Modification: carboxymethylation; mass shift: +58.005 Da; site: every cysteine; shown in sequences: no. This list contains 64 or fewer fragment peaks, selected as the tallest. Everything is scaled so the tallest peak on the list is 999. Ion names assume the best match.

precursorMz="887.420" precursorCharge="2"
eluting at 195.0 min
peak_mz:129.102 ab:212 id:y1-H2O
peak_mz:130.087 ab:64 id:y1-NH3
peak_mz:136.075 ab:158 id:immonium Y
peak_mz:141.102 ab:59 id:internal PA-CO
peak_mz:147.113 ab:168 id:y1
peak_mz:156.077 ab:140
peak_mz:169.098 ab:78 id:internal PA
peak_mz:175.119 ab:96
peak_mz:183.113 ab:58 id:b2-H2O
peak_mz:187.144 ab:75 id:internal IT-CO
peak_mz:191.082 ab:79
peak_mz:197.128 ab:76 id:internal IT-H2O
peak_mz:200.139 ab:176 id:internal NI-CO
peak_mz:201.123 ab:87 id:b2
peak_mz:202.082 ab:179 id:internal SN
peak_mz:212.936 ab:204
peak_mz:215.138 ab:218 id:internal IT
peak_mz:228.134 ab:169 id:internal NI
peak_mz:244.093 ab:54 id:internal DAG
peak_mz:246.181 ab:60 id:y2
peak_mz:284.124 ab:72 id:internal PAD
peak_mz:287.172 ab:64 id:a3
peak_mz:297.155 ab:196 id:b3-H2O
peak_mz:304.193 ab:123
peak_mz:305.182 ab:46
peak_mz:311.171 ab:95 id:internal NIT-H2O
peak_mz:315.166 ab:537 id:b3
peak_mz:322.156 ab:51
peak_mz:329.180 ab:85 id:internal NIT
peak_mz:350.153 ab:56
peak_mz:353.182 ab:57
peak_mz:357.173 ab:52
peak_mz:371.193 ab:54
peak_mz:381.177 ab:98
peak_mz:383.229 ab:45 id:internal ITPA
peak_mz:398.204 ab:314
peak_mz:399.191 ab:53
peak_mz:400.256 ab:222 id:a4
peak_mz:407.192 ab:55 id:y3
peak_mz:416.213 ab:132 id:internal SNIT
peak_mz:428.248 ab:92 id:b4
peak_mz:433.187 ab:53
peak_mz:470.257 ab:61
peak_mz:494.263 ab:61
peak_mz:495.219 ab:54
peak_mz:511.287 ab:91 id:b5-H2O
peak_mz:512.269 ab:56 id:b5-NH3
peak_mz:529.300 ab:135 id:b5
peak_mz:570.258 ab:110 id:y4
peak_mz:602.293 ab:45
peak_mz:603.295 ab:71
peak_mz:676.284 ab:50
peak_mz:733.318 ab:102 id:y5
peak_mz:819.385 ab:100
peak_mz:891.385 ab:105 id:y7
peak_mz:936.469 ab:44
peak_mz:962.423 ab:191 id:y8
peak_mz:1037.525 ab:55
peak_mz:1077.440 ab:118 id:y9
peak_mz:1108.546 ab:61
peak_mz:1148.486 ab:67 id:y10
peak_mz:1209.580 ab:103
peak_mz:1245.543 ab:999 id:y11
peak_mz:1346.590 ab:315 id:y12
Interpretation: ISNITPADAGTYYCVK
Reliability: 0.99
Modified residues: only the fixed ones
Bond coverage: 13 of 15
Measured neutral mass: 1772.825 Da

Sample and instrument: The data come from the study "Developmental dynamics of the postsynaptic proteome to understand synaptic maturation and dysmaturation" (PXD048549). The study covers Callithrix jacchus and Mus musculus. Sample details: health: normal; time: adult; extract: postsynaptic density fraction. Proteins were subjected to digestion with trypsin. Spectra were acquired by HCD fragmentation; the instrument was Q Exactive HF-X.